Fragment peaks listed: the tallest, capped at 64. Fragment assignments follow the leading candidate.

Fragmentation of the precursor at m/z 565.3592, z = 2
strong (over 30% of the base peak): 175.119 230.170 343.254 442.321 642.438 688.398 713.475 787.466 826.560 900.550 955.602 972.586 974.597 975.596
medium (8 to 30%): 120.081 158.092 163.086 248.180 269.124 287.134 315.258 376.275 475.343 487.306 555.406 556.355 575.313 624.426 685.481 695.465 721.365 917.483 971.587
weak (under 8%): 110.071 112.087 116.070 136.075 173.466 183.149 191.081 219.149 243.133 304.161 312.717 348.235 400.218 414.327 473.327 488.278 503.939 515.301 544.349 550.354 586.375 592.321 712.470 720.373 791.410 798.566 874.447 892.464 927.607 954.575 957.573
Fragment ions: 112.087: imm(R-NH3); 158.092: y1-NH3+; 175.119: y1+; 230.170: cleaved tag; 243.133: int. LE; 287.134: y2-NH3+; 304.161: y2+; 315.258: a1+; 343.254: b1+; 400.218: y3-NH3+; 414.327: a2+; 442.321: b2+; 488.278: y4+; 555.406: b3+; 556.355: p-H2O++; 575.313: y5+; 624.426: b4-H2O+; 642.438: b4+; 685.481: a5+; 688.398: y6+; 695.465: b5-H2O+; 713.475: b5+; 787.466: y7+; 798.566: a6+; 826.560: b6+; 927.607: a7+; 955.602: b7+
Potential peptides:
1) (+229.16)-LVLSALER [0.99]
Elemental formula: C48[13C]4H93N12[15N]O14
Calculated monoisotopic mass: 1128.7069 Da
Error: -2.7 ppm
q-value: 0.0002
Taxon: Chaetomium thermophilum
Observed mass: 1128.704 Da
Stretches of unproven order: none

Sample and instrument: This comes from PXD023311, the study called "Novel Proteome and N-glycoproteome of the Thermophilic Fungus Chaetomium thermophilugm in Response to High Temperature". The sample was obtained from Thermochaetoides thermophila. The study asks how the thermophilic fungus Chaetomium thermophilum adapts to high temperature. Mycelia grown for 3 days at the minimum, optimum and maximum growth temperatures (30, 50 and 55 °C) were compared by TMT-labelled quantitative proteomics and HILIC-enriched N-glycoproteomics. Experimental condition: strain: CGMCC 3.17990; material: mycelium; medium: CCM medium; time: 3 days growth; temperature: 30, 50 and 55 °C mixed in one TMT set; fraction: 3. Digestion protease: trypsin. Acquired on Q Exactive Plus with HCD.